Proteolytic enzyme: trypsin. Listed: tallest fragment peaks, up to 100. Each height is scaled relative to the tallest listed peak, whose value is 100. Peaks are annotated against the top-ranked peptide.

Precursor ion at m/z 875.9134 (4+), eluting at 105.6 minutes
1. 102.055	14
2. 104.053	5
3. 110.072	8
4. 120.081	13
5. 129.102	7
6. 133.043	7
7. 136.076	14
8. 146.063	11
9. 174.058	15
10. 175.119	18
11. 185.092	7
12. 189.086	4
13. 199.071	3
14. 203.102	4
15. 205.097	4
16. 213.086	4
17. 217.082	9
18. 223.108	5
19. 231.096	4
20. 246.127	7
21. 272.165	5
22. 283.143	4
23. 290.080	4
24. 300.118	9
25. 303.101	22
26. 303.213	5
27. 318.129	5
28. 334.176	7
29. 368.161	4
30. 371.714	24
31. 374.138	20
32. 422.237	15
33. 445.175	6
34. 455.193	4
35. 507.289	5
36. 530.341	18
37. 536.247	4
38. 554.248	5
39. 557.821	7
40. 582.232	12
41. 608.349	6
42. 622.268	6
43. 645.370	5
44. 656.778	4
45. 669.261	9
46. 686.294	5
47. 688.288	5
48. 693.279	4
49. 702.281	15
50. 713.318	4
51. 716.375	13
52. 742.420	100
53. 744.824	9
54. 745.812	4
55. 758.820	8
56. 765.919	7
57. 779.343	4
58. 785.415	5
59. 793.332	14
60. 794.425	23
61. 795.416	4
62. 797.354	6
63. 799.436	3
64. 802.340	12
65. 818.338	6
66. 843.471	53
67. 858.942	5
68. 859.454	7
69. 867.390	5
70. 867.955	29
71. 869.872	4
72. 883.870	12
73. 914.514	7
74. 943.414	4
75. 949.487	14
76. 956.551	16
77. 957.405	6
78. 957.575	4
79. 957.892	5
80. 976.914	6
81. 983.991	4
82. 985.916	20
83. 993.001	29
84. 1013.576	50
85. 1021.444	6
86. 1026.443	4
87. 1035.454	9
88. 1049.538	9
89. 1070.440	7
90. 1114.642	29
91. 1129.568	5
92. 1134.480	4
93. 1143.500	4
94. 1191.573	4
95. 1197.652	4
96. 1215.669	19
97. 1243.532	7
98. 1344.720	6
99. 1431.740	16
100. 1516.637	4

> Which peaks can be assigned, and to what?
{"175.12": "y(1) +R", "303.21": "y(2) +K", "530.34": "y(4) +QV", "645.37": "y(5) +D", "742.42": "y(6) +P", "371.71": "y(6) 2+", "843.47": "y(7) +T", "422.24": "y(7) 2+", "956.55": "y(8) +L", "1013.58": "y(9) +G", "507.29": "y(9) 2+", "557.82": "y(10) 2+ +T", "1215.67": "y(11) +T", "1344.72": "y(12) +E", "1431.74": "y(13) +S", "716.38": "y(13) 2+", "765.92": "y(14) 2+ +V", "794.43": "y(15) 2+ +G", "867.96": "y(16) 2+ +F", "949.49": "y(17) 2+ +Y", "993.00": "y(18) 2+ +S", "1049.54": "y(19) 2+ +L", "1129.57": "y(20) 2+ +C[Carbamidomethyl]", "174.06": "b(1) +[Acetyl]-M", "303.10": "b(2) +E", "374.14": "b(3) +A", "445.18": "b(4) +A", "582.23": "b(5) +H", "669.26": "b(6) +S", "797.35": "b(7) +K", "1243.53": "b(11)", "622.27": "b(11) 2+", "702.28": "b(12) 2+ +C[Carbamidomethyl]", "1516.64": "b(13) +L", "758.82": "b(13) 2+", "802.34": "b(14) 2+ +S", "883.87": "b(15) 2+ +Y", "957.41": "b(16) 2+ +F", "985.92": "b(17) 2+ +G", "1035.45": "b(18) 2+ +V", "1143.50": "b(20) 2+ +SE", "1197.65": "y(11)-H2O", "785.42": "y(15)-H2O 2+", "858.94": "y(16)-H2O 2+", "859.45": "y(16)-NH3 2+", "983.99": "y(18)-H2O 2+", "779.34": "b(7)-H2O", "693.28": "b(12)-H2O 2+", "793.33": "b(14)-H2O 2+", "976.91": "b(17)-H2O 2+", "1026.44": "b(18)-H2O 2+", "1070.44": "b(19)-NH3 2+", "1134.48": "b(20)-H2O 2+", "146.06": "a(1)", "185.09": "internal-PD-CO", "189.09": "internal-ST", "199.07": "internal-SE-H2O", "203.10": "internal-TT", "205.10": "internal-FG", "213.09": "internal-PD", "217.08": "internal-SE", "231.10": "internal-TE", "290.08": "internal-EC[Carbamidomethyl]", "300.12": "internal-STE-H2O", "318.13": "internal-STE", "368.16": "internal-YFG", "455.19": "internal-SYFG", "102.06": "imm(E)", "104.05": "imm(M)", "110.07": "imm(H)", "120.08": "imm(F)", "133.04": "imm(C(cam))", "136.08": "imm(Y)"}

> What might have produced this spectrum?
[Acetyl]-MEAAHSKSTEEC[Carbamidomethyl]LSYFGVSETTGLTPDQVKR
Conf.: high

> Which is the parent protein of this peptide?
Sarcoplasmic/endoplasmic reticulum calcium ATPase 1 (Atp2a1, Q8R429), residues 1 to 31.

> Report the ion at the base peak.
Ion y(6) is the peak at m/z 742.420: the last 6 residues (PDQVKR), charge 1+.